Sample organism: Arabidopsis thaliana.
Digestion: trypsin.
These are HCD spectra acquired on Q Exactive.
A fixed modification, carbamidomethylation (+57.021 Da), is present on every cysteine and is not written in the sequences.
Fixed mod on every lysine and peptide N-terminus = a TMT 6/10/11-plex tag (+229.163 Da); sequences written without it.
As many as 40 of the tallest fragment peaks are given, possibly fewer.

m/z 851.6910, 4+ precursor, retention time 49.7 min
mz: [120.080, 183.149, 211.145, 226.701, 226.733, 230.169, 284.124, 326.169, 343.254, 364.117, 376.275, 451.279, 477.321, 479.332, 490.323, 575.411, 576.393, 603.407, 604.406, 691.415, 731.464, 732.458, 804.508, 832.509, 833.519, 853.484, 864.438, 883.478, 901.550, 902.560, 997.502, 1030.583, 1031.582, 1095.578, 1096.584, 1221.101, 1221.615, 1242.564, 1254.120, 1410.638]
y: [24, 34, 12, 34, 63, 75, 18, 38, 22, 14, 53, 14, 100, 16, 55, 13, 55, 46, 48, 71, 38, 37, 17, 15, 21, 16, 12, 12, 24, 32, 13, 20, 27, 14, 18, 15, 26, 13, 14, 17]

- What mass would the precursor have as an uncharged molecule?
  3402.735 Da, calculated as (m/z − 1.00728) × 4.

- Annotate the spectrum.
  376.275: y1 +K, 477.321: y2 +T, 576.393: y3 +V, 691.415: y4 +D, 804.508: y5 +L, 901.550: y6 +P, 451.279: y6++, 343.254: b1 +L, 490.323: b2 +F, 603.407: b3 +I, 731.464: b4 +Q, 832.509: b5 +T, 883.478: y11-NH3++, 1030.583: b7-CH4SO, 575.411: a3, 183.149: PL-CO internal, 211.145: PL internal, 284.124: DPA internal, 326.169: DPL internal, 364.117: TM(ox)D internal, 120.080: imm(F), 230.169: cleaved tag

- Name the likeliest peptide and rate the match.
    LFIQTM(ox)DPADEDKFDFDPLDVTK (99%)

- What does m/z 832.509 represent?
  Ion: b5. m/z: 832.509. Corresponds to the first 5 residues (LFIQT), charge 1+.